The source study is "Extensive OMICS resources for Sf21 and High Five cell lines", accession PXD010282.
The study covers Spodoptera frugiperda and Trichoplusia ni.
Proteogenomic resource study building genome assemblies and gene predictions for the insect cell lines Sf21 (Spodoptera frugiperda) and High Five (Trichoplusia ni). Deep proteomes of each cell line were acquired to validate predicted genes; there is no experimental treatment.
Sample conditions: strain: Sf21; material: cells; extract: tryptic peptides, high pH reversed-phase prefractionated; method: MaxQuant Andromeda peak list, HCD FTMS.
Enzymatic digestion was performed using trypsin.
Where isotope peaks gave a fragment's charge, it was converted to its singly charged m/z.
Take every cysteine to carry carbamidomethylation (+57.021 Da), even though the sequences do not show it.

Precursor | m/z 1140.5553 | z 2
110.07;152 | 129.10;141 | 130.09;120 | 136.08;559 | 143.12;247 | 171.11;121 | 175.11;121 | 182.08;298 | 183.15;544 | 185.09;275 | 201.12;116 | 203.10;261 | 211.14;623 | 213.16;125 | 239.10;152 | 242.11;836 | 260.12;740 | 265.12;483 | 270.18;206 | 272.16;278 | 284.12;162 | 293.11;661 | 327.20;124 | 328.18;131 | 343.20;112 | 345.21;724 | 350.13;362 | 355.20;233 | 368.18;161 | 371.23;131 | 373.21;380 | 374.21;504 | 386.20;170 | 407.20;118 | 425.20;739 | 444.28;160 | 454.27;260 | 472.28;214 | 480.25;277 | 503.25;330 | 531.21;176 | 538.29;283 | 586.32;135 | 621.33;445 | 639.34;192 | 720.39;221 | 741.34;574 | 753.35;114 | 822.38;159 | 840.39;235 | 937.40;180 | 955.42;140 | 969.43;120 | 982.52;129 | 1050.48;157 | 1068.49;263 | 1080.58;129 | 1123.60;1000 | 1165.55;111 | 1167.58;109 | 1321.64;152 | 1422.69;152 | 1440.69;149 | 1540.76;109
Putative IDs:
  TTGIVLDSGDGVSHTVPIYEGY (near certain, 99%)
Mods: none | Monoisotopic mass: 2279.0958 Da | Precursor mass error: +0.1 ppm | Explained intensity: 48% | Specificity: one end was not made by the enzyme
Annotated peaks: 110.07 (imm. H), 136.08 (imm. Y), 175.11 (a_2), 182.08 (y_1), 185.09 (b_2-H2O), 203.10 (b_2), 239.10 (y_2), 242.11 (b_3-H2O), 260.12 (b_3), 270.18 (internal-GIV), 272.16 (internal-TGI), 345.21 (a_4), 350.13 (y_3-H2O), 355.20 (b_4-H2O), 371.23 (internal-TGIV), 373.21 (b_4), 374.21 (internal-PIY), 444.28 (a_5), 454.27 (b_5-H2O), 472.28 (b_5), 503.25 (internal-PIYE), 531.21 (y_4), 741.34 (y_6), 1165.55 (y_10), 1321.64 (y_12), 1422.69 (b_15-H2O), 1440.69 (b_15)